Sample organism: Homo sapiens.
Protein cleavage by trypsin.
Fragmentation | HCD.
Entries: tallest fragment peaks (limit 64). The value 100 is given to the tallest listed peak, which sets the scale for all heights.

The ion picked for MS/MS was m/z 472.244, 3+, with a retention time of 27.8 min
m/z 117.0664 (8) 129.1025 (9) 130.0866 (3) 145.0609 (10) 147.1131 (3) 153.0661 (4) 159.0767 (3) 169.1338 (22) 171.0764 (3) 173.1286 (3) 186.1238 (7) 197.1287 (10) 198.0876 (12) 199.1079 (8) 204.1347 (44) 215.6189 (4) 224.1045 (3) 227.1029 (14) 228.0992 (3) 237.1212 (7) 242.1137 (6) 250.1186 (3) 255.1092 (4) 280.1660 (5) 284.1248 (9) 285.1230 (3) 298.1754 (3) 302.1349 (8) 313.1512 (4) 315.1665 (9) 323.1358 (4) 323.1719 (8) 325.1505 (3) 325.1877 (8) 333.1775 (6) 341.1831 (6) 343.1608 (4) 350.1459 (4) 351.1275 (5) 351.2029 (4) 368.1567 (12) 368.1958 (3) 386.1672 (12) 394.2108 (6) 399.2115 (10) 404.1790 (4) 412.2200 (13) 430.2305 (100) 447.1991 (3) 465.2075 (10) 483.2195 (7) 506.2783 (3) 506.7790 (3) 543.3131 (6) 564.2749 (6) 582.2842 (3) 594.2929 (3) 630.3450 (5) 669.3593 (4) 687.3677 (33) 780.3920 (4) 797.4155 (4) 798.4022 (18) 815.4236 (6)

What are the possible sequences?
GSASTPVQGSIPEGK (prob. 99%)

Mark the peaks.
430.23 -> y4+, 204.13 -> y2+, 687.37 -> y7+, 169.13 -> internal-PV-CO, 798.40 -> y8-NH3+, 227.10 -> internal-PE, 412.22 -> y4-H2O+, 386.17 -> b5-H2O+, 198.09 -> b3-H2O+, 145.06 -> b2+, 399.21 -> y8-H2O++, 197.13 -> internal-PV, 284.12 -> internal-PEG, 129.10 -> y1-H2O+, 315.17 -> y3-H2O+, 199.11 -> internal-TP, 117.07 -> a2+, 325.19 -> internal-PVQ, 483.22 -> b6-H2O+, 186.12 -> y2-H2O+, 543.31 -> y5+, 815.42 -> y8+, 333.18 -> y3+, 280.17 -> internal-TPV-H2O, 630.35 -> y6+, 669.36 -> y7-H2O+, 404.18 -> b5+, 797.42 -> y8-H2O+, 215.62 -> y4++, 582.28 -> b7-H2O+, 285.12 -> b4-H2O+, 147.11 -> y1+, 159.08 -> internal-SA, 130.09 -> y1-NH3+, 298.18 -> internal-TPV, 506.28 -> y10++

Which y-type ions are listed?
y1, y2, y3, y4, y5, y6, y7, y8 and y10.

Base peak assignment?
The peak at m/z 430.2305 comes from y4+, that is, the last 4 residues (PEGK), charge 1+.

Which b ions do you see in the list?
b2 and b5.

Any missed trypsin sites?
There are none.